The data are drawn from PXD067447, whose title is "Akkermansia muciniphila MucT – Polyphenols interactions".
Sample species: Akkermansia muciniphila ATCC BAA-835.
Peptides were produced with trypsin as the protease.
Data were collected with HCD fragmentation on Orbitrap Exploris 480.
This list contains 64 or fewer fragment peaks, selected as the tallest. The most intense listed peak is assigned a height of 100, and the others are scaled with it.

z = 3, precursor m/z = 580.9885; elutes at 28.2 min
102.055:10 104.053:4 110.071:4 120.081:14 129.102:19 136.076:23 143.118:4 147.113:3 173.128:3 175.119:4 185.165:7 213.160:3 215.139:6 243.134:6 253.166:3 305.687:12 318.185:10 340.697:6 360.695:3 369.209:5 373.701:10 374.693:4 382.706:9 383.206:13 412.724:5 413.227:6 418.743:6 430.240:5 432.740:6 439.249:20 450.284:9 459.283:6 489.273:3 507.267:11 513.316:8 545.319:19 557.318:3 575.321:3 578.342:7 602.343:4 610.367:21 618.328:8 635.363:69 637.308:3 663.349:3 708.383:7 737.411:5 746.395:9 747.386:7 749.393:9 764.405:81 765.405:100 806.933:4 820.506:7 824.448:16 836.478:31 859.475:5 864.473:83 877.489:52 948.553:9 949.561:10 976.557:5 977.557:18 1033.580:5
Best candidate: LRFQYGVLEGQFRK, high, 99%
PTMs: none
Precursor error: -2.0 ppm
Matched intensity: 79%
Backbone bonds with an ion: 9 of 13
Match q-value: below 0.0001
Source protein: Small ribosomal subunit protein uS4 (rpsD, B2UNG3)
Position in protein: 58-71
Species: Akkermansia muciniphila
Order not shown by the fragments: L1-Q4, F12-R13
Assigned peaks: {"102.055": "imm. E", "120.081": "imm. F", "129.102": "y1-H2O", "136.076": "imm. Y", "147.113": "y1", "185.165": "internal VL-CO", "213.160": "internal VL", "215.139": "internal LE-CO", "243.134": "internal LE", "253.166": "b2-NH3", "318.185": "y5^2", "373.701": "y6-H2O^2", "374.693": "b6-NH3^2", "382.706": "y6^2", "383.206": "b6^2", "430.240": "y7-H2O^2", "432.740": "b7^2", "439.249": "y7^2", "450.284": "y3", "545.319": "b4", "578.342": "y4", "635.363": "y5", "708.383": "b5", "737.411": "a6", "746.395": "y6-H2O", "764.405": "y6", "765.405": "b6", "836.478": "a7", "859.475": "y7-H2O", "864.473": "b7", "877.489": "y7", "949.561": "a8", "976.557": "y8", "977.557": "b8", "1033.580": "y9"}
Another precursor seems to contribute: GLLKPGEEPPLPPGAIR/3 at m/z 581.01, with y1 175.119, y5 513.316, y6 610.367, y8 820.506, b8 824.448